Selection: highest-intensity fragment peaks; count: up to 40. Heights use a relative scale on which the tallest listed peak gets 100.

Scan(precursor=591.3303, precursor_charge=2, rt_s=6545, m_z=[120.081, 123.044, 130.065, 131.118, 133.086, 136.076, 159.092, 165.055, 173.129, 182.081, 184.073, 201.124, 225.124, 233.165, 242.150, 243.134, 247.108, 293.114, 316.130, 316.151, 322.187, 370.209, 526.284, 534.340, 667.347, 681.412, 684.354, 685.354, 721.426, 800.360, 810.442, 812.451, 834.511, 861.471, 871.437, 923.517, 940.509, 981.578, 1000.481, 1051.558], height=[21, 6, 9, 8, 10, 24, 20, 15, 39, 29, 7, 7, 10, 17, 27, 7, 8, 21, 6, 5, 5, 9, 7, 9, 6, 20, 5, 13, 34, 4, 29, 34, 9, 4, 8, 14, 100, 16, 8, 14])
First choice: LQQMFIVRF (0.99)
Formula: C56H88N14O12S | Monoisotopic mass: 1180.6427 Da | Matched intensity: 36% | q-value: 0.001 | Protein match: DCC-interacting protein 13-beta (APPL2, Q8NEU8) | Residues: 490-498 | Species: Homo sapiens | Order taken from the database: L1-Q2, I6-V7, R8-F9
Fragment ions:
immonium F 120.081
b2-NH3 225.124
b2 242.150
y2 322.187
b3 370.209
y4 534.340
y5 681.412
y6 812.451
y7 940.509

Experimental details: The biological material was derived from Homo sapiens. Experimental condition: material: primary tumor tissue (colon); clinical group: colorectal adenocarcinoma; extract: HLA class I peptides (W6/32 immunoprecipitation). No protease digestion was performed before the peptides were measured. Analysis was carried out on Orbitrap Ascend.